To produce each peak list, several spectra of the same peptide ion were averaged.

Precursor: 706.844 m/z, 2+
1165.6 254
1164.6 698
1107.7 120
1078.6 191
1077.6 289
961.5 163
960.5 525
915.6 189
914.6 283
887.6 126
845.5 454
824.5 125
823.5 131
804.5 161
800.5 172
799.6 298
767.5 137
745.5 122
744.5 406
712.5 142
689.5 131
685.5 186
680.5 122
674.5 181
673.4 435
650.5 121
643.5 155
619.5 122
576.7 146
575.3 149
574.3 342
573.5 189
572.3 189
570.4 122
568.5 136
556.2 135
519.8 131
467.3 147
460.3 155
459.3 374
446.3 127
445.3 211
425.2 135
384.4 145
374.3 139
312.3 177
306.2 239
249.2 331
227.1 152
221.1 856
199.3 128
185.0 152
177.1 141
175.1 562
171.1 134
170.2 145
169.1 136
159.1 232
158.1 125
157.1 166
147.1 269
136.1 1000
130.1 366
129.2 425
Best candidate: TFGFDTAVEAAQR
P(correct): 99%
Elemental formula: C62H93N17O21
Order not shown by the fragments: T1-F2, A11-Q12
Peak identities: 157.1: y1-H2O, 175.1: y1, 221.1: a2, 249.2: b2, 306.2: b3, 374.3: y3, 425.2: a4, 445.3: y4, 574.3: y5, 575.3: y5 M+1, 673.4: y6, 674.5: y6 M+1, 744.5: y7, 745.5: y7 M+1, 845.5: y8, 960.5: y9, 961.5: y9 M+1, 1107.7: y10, 1164.6: y11, 1165.6: y11 M+1

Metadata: Species: Zea mays. Fragmentation technique: HCD. Fragment tolerance: 0.5 m/z.